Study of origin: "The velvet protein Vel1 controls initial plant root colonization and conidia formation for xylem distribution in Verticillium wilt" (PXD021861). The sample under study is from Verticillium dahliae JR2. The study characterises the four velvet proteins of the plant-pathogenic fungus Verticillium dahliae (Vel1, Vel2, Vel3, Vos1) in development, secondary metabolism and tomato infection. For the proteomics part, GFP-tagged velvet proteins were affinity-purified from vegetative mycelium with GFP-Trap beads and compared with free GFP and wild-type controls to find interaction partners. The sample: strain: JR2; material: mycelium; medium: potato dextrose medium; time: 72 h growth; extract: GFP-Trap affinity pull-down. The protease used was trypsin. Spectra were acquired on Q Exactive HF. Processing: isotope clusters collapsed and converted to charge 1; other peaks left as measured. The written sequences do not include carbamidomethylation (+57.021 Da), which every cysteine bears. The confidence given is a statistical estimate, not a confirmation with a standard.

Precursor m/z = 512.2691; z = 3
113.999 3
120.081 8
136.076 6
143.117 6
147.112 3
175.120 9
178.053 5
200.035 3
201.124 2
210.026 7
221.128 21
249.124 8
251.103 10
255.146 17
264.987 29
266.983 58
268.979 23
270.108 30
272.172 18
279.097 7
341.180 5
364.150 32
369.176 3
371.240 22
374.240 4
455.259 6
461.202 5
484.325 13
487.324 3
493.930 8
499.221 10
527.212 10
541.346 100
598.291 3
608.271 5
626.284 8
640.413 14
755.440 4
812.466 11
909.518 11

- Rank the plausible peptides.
  TFDYVPGDVGIVPR
Estimated probability: 0.99
Lower-ranked matches: nothing close

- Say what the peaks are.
  541.346 = y5, 364.150 = b3, 270.108 = PGD internal, 371.240 = y3, 221.128 = a2, 272.172 = y2, 255.146 = y2-NH3, 640.413 = y6, 484.325 = y4, 909.518 = y9, 812.466 = y8, 527.212 = b4, 251.103 = DY-CO internal, 499.221 = a4, 175.120 = y1, 626.284 = b5, 120.081 = F immonium, 249.124 = b2, 279.097 = DY internal, 136.076 = Y immonium, 455.259 = y9(2+), 608.271 = b5-H2O, 755.440 = y7, 598.291 = a5, 369.176 = VPGD internal

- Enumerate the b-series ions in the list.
  b2, b3, b4 and b5.

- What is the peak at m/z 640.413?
  The peak at m/z 640.413 is assigned to y6, which represents the last 6 residues (VGIVPR), charge 1+.